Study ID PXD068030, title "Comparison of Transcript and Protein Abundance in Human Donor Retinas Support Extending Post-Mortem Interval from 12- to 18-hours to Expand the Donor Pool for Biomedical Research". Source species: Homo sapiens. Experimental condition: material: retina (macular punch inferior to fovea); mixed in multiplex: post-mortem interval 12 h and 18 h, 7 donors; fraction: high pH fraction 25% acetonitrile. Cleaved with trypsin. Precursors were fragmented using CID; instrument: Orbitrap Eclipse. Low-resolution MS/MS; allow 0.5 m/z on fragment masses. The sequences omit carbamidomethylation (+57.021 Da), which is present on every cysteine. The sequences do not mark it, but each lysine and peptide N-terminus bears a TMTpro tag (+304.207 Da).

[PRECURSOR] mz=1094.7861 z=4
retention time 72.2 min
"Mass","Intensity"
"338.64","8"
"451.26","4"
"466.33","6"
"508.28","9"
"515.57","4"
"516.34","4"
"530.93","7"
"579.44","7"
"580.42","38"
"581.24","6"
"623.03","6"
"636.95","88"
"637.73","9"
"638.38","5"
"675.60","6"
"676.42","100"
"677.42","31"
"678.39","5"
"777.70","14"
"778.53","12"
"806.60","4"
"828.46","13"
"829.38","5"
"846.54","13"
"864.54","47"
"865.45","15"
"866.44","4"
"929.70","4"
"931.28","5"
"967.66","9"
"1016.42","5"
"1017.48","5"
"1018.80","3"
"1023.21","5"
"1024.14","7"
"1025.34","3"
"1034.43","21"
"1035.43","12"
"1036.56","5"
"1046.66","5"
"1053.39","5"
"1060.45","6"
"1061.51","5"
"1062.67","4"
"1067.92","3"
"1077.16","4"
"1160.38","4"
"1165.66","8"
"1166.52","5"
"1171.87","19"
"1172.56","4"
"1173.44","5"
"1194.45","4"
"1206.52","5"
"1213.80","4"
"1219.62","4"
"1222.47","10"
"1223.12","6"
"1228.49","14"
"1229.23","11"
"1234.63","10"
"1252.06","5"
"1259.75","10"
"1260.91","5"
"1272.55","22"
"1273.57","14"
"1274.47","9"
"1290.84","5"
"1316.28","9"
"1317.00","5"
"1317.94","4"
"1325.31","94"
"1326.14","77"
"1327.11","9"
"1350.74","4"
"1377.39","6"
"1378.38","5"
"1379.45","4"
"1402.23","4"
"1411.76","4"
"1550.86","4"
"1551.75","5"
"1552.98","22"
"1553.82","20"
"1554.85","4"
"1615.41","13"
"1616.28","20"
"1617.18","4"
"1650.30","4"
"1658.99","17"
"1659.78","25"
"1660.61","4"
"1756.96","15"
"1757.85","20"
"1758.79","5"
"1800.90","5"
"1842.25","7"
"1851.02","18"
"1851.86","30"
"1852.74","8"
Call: THLCDVEIPGQGPMCESNSTMPGPSLESPVSTPAGK
Confidence: 0.99
Could also be: n/a
Modifications: only the fixed ones; Elemental formula: C172[13C]14H301N45[15N]4O63S4; Calculated monoisotopic mass: 4375.1090 Da; Precursor error: +1.4 ppm; Bonds covered: 15 of 35; Protein match: Deaminated glutathione amidase (NIT1, Q86X76); Protein positions: 162-197; Residues whose order the peaks leave open: T1-D5, V6-E7, P9-Q11, G12-N18, S19-M21, P22-G23, P24-L26, P29-V30, S31-T32
Fragment ions: 451.26 = y1, 466.33 = b5²⁺, 508.28 = y2, 530.93 = y8²⁺, 579.44 = y3, 580.42 = b7²⁺, 636.95 = b8²⁺, 638.38 = b3-H2O, 676.42 = y4, 677.42 = y4 isotope, 777.70 = y5 or b11²⁺, 846.54 = y6-H2O, 864.54 = y6, 865.45 = y6 isotope, 1024.14 = y18²⁺, 1165.66 = b18²⁺, 1259.75 = b20²⁺ or y10-NH3, 1272.55 = b8, 1273.57 = b8 isotope, 1316.28 = b21-H2O²⁺, 1325.31 = b21²⁺, 1402.23 = b23²⁺, 1411.76 = y25²⁺, 1550.86 = b26²⁺, 1552.98 = y28²⁺, 1615.41 = b27²⁺, 1658.99 = b28²⁺, 1756.96 = b30²⁺, 1851.02 = b32²⁺, 1851.86 = y33-H2O²⁺